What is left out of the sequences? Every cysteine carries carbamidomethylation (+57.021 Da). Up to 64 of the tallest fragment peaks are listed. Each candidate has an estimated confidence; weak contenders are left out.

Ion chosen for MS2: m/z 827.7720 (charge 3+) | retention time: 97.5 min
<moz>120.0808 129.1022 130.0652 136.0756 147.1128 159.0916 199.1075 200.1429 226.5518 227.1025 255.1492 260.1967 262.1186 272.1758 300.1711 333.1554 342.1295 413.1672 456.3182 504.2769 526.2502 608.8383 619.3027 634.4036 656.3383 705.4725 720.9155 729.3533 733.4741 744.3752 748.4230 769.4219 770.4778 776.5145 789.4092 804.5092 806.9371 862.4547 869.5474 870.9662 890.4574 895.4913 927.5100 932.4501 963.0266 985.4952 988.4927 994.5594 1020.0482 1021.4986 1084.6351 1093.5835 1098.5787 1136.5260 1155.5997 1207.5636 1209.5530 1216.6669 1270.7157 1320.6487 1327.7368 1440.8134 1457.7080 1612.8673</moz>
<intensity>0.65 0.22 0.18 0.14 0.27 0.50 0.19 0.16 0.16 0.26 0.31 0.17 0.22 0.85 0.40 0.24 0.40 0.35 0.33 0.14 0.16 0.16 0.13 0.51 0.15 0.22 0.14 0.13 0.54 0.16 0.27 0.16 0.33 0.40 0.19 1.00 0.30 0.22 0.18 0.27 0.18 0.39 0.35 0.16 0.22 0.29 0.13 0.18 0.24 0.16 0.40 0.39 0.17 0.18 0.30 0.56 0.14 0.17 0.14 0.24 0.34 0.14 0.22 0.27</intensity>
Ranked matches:
1. EQIRELSELGFNAVFPEVIYK: strong
Modified residues: none | Formula: C115H177N27O34 | Error: -0.4 ppm | Share of listed intensity explained: 20% | Bond coverage: 9 of 20 | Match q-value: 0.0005 | Protein: Glycosyl hydrolase-like 10 domain-containing protein (Ferpe_1019, H9UC85) | Residues whose order the peaks leave open: E1-E5, S7-E8, F11-A13, P16-Y20
Fragment ions: 120.08 (immonium F), 895.49 (y7), 1155.60 (b10), 985.50 (b8), 748.42 (y6), 147.11 (y1), 333.16 (int(FNA)), 129.10 (y1-18), 994.56 (y8), 1098.58 (b9), 744.38 (b13^2), 769.42 (b6), 656.34 (b5), 136.08 (immonium Y)

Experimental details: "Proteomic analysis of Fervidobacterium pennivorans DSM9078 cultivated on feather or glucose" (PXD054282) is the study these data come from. Sample: Fervidobacterium pennivorans DSM 9078. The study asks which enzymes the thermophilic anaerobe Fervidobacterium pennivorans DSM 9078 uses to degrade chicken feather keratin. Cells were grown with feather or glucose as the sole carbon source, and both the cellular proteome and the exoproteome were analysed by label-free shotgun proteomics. Experimental condition: strain: DSM 9078; genome: CP003260. The sample was digested using trypsin. Source instrument: Orbitrap Exploris 480.